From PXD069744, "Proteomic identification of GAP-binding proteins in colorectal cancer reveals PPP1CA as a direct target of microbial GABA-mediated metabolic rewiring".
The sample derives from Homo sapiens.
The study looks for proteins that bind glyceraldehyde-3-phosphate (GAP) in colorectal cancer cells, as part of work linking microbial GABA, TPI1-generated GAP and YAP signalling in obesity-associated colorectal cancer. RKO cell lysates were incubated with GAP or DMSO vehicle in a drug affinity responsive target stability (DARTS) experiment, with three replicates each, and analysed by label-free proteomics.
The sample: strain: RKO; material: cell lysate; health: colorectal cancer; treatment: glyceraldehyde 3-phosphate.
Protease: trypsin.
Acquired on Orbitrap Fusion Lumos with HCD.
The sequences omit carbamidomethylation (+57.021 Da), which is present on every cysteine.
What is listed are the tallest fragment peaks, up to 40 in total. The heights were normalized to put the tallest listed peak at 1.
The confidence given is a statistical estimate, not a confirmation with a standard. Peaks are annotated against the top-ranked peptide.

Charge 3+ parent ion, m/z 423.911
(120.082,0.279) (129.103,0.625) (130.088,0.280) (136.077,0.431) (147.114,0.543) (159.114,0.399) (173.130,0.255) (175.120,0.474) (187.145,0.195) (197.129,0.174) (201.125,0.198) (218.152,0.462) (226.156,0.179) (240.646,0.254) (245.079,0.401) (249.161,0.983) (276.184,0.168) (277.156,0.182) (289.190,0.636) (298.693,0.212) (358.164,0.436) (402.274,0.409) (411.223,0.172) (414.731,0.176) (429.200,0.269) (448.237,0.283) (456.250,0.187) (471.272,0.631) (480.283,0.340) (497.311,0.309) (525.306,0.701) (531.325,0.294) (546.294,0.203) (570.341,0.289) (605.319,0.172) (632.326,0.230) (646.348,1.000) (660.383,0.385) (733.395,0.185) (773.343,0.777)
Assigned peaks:
y1-18	129.103
y1-17	130.088
y1	147.114
y2-17	201.125
y2	218.152
b2	226.156
y3	289.190
internal-DEI	358.164
y4	402.274
internal-DEIA	429.200
a5	497.311
b5	525.306
y6	646.348
Leading candidate: PKAEVVDEIAAK
Confidence in the match: confident, 99%
Mods: none
Formula: C56H96N14O19
Calculated mass: 1268.6976 Da
Bonds covered: 7 of 11
Protein: Nuclear protein localization protein 4 homolog (NPLOC4, Q8TAT6)
Location: 291-302
Measured neutral mass: 1268.711 Da